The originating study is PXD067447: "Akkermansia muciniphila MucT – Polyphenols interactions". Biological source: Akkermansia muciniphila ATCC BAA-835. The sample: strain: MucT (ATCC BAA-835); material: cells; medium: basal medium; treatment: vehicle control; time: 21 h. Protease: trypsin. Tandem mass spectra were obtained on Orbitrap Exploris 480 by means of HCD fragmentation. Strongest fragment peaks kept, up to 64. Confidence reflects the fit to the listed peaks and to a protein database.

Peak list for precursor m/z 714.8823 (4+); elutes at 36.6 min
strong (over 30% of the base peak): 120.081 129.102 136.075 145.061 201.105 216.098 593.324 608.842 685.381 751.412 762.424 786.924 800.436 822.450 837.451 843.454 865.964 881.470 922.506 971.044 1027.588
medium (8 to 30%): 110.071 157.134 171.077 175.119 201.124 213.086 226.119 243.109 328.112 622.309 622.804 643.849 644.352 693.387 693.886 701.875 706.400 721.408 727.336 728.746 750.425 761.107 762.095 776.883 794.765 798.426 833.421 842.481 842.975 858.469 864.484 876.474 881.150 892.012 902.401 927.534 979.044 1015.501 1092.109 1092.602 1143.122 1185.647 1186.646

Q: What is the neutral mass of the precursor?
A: The m/z less the proton mass (1.00728), all multiplied by 4, is 2855.500 Da.

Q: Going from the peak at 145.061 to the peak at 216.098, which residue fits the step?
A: It works out to 71.037, which fits alanine (A) (residue mass 71.037).

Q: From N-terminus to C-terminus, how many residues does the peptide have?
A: Residue count: 26.

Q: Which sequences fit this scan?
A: SGALEDTELSAVNKAFGRKFNIVSFR (very strong)

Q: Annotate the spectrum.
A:
y17(2+)	971.044
y22(3+)	843.454
b3	216.098
y21(3+)	800.436
immonium F	120.081
b2	145.061
y20(3+) iso1	762.424
y18(2+)	1027.588
y16(2+)	927.534
y14(2+) iso1	842.975
y15(2+)	892.012
y19(2+) iso1	1092.602
y1	175.119
y12(2+)	721.408
y7-18	864.484
y14(2+)	842.481
y20(3+)	762.095
y23(3+)	881.150
y19(2+)	1092.109

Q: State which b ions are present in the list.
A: b2 and b3.

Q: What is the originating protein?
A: Verru_Chthon cassette protein A (Amuc_0172, B2ULX2), residues 1267 to 1292 (shared; other genes: 1).

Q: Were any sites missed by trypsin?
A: The missed-cleavage count is 3, with no cut after K14, R18 and K19.

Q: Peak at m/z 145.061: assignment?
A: The identity of the m/z 145.061 peak is b2: the first 2 residues (SG), charge 1+.